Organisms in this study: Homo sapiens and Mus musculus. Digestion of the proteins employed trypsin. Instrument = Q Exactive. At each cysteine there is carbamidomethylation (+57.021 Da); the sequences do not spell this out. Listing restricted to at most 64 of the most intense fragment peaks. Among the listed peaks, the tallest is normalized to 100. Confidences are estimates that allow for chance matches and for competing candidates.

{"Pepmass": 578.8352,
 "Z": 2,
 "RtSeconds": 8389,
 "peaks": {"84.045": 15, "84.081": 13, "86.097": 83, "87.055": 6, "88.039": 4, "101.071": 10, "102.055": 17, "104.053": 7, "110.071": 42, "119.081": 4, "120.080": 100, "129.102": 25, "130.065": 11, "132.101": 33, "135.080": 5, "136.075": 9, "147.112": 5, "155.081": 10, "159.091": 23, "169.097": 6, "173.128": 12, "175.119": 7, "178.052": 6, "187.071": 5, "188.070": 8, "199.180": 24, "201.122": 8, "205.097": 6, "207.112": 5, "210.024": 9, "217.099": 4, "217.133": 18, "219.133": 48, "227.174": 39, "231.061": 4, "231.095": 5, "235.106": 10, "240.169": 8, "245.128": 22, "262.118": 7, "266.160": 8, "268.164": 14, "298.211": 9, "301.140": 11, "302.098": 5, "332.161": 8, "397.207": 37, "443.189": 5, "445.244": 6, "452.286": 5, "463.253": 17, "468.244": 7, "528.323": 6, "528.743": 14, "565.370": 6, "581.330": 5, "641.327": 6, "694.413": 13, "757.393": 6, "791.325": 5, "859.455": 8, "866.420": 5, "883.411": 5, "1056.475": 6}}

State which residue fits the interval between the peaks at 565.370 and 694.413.
The gap comes to 129.043. The residue that fits is glutamate (E), residue mass 129.043.

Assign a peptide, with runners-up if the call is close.
1. ILAPGIEPFSL, 99%

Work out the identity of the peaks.
84.045,imm E-H2O
86.097,imm L/I
102.055,imm E
120.080,imm F
132.101,y1
155.081,int(PG)
169.097,int(AP)
199.180,a2
201.122,y2-H2O
207.112,int(FS-CO)
217.133,int(PF-CO)
219.133,y2
227.174,b2
235.106,int(FS)
245.128,int(PF)
268.164,int(PGI)
298.211,b3
332.161,int(PFS)
397.207,int(PGIE)
445.244,y4-H2O
452.286,b5
463.253,y4
565.370,b6
641.327,int(PGIEPF)
694.413,b7
859.455,y8

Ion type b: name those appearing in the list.
b2, b3, b5, b6 and b7.